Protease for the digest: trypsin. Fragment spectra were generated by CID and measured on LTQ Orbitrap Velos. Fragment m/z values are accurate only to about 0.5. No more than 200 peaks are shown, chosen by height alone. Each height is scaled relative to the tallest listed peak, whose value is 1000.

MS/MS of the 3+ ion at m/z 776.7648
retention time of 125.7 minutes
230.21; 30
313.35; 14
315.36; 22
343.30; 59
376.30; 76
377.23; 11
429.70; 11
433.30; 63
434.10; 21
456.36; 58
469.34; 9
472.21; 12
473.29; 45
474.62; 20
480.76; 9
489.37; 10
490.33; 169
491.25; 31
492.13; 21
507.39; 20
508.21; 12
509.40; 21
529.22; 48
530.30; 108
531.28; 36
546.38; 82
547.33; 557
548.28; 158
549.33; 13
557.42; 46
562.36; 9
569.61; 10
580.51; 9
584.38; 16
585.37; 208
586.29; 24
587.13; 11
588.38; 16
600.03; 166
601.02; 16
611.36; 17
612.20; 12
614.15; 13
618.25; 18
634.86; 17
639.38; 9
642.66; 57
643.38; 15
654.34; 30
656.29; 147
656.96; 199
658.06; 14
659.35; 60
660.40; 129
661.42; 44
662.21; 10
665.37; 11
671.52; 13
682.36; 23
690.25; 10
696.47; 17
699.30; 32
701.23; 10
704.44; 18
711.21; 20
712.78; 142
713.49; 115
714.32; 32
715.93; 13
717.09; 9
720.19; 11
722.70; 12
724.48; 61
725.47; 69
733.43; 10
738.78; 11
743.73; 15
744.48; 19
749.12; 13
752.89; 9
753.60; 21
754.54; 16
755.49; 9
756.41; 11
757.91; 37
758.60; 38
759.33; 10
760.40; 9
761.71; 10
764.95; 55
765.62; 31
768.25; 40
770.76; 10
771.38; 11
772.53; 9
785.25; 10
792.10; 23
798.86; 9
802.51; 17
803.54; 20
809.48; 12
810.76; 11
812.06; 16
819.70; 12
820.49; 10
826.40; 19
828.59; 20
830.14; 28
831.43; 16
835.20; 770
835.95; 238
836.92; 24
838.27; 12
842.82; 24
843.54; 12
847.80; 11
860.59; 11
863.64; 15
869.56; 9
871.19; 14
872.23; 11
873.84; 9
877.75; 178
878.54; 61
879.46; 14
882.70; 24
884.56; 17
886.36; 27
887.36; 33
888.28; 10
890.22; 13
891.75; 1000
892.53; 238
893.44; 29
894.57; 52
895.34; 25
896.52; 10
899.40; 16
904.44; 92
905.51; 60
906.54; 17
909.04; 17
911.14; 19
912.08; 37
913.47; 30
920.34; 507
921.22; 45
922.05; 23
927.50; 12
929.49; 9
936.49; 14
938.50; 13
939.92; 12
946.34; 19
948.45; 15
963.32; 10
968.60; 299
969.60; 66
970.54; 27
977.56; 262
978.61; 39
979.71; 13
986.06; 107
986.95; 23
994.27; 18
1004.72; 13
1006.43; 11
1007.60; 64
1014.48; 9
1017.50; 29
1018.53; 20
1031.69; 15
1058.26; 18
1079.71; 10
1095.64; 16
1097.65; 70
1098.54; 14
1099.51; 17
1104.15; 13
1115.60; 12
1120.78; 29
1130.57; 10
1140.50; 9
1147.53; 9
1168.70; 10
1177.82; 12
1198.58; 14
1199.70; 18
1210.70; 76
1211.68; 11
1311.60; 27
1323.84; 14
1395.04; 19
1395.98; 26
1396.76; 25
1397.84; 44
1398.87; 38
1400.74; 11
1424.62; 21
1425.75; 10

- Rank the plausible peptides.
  {"(tmt)-HLMLPDFDLLEDIGNK(tmt)": "99%"}

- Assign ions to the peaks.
  - 376.30: y1
- 377.23: y1 M+1
- 473.29: y2-NH3
- 490.33: y2
- 491.25: y2 M+1
- 530.30: y3-NH3
- 531.28: y3-NH3 M+1
- 547.33: y3
- 548.28: y3 M+1
- 600.03: b8++
- 656.29: b9++
- 660.40: y4
- 661.42: y4 M+1
- 712.78: b10++
- 724.48: b4
- 835.20: b12++
- 891.75: b13++
- 904.44: y6
- 905.51: y6 M+1
- 920.34: b14++
- 1017.50: y7
- 1018.53: y7 M+1
- 1311.60: b9

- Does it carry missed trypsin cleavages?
  It has none.

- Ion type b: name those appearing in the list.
  b4, b8, b9, b10, b12, b13 and b14.

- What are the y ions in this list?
  y1, y2, y3, y4, y6 and y7.